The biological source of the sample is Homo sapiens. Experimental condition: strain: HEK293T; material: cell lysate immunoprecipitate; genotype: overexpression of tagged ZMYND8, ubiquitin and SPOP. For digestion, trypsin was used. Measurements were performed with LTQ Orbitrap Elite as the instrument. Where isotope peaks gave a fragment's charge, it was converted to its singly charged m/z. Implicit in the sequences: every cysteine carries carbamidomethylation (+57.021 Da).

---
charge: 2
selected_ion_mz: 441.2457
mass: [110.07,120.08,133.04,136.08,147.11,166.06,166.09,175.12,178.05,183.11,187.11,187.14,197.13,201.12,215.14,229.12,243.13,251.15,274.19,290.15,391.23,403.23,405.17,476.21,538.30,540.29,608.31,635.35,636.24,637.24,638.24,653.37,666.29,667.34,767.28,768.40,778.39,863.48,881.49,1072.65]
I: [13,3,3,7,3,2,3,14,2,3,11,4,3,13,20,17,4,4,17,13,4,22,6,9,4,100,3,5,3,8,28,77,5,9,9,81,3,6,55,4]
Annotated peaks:
mz,ion
175.12,y1 +R
274.19,y2 +V
403.23,y3 +E
540.29,y4 +H
653.37,y5 +I
768.40,y6 +D
229.12,b2 +ID
608.31,b5 +IHE
201.12,a2
881.49,prec
251.15,IH internal
110.07,imm. H
Candidates:
  IDIHEVR	99%
Mods: none; Formula: C38H64N12O12; Calculated mass: 880.4767 Da; Precursor mass error: +0.2 ppm; Explained intensity: 69%; Backbone bonds with an ion: 6 of 6; Neutral mass: 880.477 Da; Termini: one end was not made by the enzyme; Residues whose order the peaks leave open: none